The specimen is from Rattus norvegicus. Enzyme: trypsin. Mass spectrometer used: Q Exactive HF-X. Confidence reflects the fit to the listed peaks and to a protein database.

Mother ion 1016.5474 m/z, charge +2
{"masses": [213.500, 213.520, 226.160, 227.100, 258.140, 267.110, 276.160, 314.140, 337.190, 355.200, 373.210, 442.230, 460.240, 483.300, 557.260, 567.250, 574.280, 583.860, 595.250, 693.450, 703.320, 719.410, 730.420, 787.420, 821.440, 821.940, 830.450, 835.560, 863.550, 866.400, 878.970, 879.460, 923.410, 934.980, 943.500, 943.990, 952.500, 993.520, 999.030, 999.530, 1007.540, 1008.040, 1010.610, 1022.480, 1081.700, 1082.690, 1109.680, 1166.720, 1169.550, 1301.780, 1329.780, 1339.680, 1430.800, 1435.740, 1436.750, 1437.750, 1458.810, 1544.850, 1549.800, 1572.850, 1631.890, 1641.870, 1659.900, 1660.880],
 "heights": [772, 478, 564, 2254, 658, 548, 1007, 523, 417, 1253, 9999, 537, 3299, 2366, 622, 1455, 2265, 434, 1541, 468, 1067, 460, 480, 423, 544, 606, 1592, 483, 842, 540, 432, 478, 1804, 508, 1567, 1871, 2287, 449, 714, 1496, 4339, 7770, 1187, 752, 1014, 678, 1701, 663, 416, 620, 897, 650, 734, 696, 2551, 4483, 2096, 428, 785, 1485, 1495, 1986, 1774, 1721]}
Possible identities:
* KPTRPLGLFVGYENSPEK, 99%
Modified residues: none | Chemical formula: C93H146N24O27 | Theoretical neutral mass: 2031.0789 Da | Precursor error: +0.7 ppm | Backbone bonds with an ion: 13 of 17 | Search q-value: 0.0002 | Protein: medium-chain acyl-CoA ligase (Acsm1, A0A0G2K125) | Residues: 501-518 | Species: Rattus norvegicus | Specificity: one end was not made by the enzyme
Labelled peaks:
- 276.160: y2
- 373.210: y3
- 460.240: y4
- 574.280: y5
- 703.320: y6
- 866.400: y7
- 923.410: y8
- 1022.480: y9
- 1169.550: y10
- 1549.800: y14
- 952.500: y17++
- 483.300: b4
- 693.450: b6
- 863.550: b8
- 1010.610: b9
- 1109.680: b10
- 1166.720: b11
- 583.860: b11++
- 1329.780: b12
- 1458.810: b13
- 1572.850: b14
- 1659.900: b15
- 830.450: b15++
- 878.970: b16++
- 943.500: b17++
- 258.140: y2-H2O
- 355.200: y3-H2O
- 442.230: y4-H2O
- 557.260: y5-NH3
- 943.990: y17-NH3++
- 1641.870: b15-H2O
- 821.440: b15-H2O++
- 821.940: b15-NH3++
- 934.980: b17-NH3++
- 1301.780: a12
- 1631.890: a15
- 1007.540: precursor-H2O++
- 1008.040: precursor-NH3++